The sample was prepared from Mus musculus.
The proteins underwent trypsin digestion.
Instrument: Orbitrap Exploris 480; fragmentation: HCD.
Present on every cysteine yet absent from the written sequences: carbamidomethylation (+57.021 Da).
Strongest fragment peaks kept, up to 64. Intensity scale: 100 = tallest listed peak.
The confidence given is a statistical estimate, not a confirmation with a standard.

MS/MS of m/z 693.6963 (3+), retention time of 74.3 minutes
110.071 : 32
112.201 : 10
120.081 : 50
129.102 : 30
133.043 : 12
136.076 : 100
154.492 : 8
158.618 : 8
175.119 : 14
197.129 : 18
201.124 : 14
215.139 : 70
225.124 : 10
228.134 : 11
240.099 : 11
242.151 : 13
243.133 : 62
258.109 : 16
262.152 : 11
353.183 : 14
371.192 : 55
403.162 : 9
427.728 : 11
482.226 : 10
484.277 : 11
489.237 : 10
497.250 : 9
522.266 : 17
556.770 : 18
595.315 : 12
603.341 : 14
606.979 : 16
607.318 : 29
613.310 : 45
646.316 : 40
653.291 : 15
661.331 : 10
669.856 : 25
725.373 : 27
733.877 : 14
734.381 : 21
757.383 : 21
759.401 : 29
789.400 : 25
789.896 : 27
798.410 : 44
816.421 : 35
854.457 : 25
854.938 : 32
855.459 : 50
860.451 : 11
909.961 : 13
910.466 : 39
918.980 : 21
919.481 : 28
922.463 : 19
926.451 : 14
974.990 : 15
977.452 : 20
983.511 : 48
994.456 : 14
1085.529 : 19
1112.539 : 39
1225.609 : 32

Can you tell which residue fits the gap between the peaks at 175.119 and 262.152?
That is a gap of 87.033, so it matches serine (S) (residue mass 87.032).

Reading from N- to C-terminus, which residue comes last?
That is arginine (R).

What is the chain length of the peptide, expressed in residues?
Its length is 17 residues.

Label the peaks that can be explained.
175.119 → y1
262.152 → y2
603.341 → y5
427.728 → y7++
1112.539 → y9
556.770 → y9++
669.856 → y11++
733.877 → y12++
798.410 → y13++
854.938 → y14++
918.980 → y15++
983.511 → y16++
243.133 → b2
371.192 → b3
484.277 → b4
613.310 → b5
854.457 → b7
1225.609 → b10
661.331 → y11-NH3++
725.373 → y12-NH3++
789.400 → y13-H2O++
789.896 → y13-NH3++
909.961 → y15-H2O++
910.466 → y15-NH3++
974.990 → y16-NH3++
225.124 → b2-H2O
353.183 → b3-H2O
595.315 → b5-H2O
215.139 → a2
201.124 → internal-IS
240.099 → internal-EQ-H2O
242.151 → internal-QL
258.109 → internal-EQ
110.071 → imm(H)
734.381 → y12++ M+1
919.481 → y15++ M+1

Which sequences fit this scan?
IEQLEQLLEENHDIISR - confident, 99%

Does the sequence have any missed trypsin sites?
Missed cleavages: none.

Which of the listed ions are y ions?
y1, y2, y5, y7, y9, y11, y12, y13, y14, y15 and y16.